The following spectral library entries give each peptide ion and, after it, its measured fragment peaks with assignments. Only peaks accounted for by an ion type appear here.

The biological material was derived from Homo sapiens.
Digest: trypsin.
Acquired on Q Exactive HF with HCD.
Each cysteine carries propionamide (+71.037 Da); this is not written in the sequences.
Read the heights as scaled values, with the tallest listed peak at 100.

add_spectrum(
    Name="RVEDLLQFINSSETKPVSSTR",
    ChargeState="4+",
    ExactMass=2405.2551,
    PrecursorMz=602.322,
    mzs=[175.119, 500.246, 531.290, 613.330, 646.354, 646.824, 703.366, 726.415, 776.902, 777.401, 854.473],
    intensities=[59, 56, 48, 100, 88, 63, 31, 54, 25, 28, 55],
    annotation=["y1+", "b4+", "y5-H2O+", "b5+", "y6+", "y12++", "y13++", "b6+", "y14++", "y14++ iso1", "b7+"]
)
How sure: 99%